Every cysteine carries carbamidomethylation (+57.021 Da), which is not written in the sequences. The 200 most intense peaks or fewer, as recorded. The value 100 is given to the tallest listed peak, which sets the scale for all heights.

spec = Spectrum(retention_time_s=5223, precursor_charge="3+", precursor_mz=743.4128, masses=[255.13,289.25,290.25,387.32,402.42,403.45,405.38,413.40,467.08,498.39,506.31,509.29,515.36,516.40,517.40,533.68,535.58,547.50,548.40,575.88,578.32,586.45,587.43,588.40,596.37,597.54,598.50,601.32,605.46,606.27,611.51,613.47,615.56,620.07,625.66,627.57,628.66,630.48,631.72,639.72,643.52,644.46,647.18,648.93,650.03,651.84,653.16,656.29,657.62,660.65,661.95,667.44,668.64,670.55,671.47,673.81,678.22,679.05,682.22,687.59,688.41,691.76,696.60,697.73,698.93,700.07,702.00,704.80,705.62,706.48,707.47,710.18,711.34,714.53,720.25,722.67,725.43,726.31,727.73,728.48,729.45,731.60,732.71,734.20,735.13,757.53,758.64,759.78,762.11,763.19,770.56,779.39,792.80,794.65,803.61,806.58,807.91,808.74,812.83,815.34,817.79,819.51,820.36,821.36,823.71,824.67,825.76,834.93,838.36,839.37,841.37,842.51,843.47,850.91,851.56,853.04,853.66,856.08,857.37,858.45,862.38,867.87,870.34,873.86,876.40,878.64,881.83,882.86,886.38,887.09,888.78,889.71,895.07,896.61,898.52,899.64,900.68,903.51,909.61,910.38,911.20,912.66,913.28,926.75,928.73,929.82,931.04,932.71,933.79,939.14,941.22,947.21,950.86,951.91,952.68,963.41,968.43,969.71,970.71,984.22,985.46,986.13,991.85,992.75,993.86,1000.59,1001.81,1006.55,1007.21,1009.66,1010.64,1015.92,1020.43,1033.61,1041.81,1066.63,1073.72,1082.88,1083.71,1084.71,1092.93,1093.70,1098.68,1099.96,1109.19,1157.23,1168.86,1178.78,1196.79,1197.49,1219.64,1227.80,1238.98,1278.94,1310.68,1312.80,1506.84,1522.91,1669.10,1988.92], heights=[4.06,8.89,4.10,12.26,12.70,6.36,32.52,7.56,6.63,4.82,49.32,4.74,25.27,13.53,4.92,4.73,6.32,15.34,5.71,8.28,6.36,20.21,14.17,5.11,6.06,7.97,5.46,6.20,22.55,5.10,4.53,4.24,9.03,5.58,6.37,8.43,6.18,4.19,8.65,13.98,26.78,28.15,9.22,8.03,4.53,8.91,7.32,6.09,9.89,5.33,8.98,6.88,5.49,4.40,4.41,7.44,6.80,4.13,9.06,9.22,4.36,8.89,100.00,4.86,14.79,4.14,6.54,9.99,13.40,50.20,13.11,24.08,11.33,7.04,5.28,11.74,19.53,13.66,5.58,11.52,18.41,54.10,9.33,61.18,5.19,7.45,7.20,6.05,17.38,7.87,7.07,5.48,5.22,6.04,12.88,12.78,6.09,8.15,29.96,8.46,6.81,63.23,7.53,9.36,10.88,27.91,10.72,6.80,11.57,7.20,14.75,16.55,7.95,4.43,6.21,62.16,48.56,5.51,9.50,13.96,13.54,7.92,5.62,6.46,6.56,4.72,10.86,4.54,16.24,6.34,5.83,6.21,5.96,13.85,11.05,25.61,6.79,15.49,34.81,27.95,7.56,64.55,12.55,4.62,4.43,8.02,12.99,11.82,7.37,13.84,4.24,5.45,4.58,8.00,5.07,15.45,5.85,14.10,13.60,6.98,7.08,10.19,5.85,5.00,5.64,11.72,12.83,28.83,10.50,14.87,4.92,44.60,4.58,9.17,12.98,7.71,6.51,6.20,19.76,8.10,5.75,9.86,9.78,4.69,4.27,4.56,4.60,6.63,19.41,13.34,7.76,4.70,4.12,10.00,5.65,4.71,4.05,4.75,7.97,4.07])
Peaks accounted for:
387.32: y3-H2O
405.38: y3
506.31: y4
597.54: b6
605.46: y5
606.27: y5 isotope
648.93: b13^2+
696.60: b14-H2O^2+
705.62: b14^2+
706.48: y6
707.47: y6 isotope
762.11: b15^2+
803.61: b16-H2O^2+
812.83: b16^2+
819.51: y7
820.36: y7 isotope
853.04: b17-H2O^2+
862.38: b17^2+
878.64: b9-H2O
896.61: b9
912.66: b18^2+
932.71: y8
933.79: y8 isotope
1009.66: b10
1010.64: b10 isotope
1015.92: y19^2+
1033.61: y9
1041.81: b20^2+
1066.63: b11
1219.64: y11
1522.91: b15
Proposed peptide: VVSPLTEAVLGETLLTVTEEK
How sure: 99%
Competing matches: -
PTMs: none
Chemical formula: C99H170N22O35
Calculated mass: 2227.2199 Da
Mass error: -1.5 ppm
Backbone bonds with an ion: 13 of 20
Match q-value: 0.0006
Protein's organism: Mus musculus
Order not fixed by the main ion series: S3-T6, E7-V9

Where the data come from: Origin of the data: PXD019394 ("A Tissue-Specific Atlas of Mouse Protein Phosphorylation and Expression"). Taxonomy: Mus musculus. Sample details: run type: fraction series; material: brain; extract: whole proteome, in-gel tryptic digest; fraction: 4. Peptides were produced with trypsin as the protease. Spectra were acquired by CID fragmentation; the instrument was LTQ Orbitrap. MS2 resolution: low (0.5 m/z tolerance).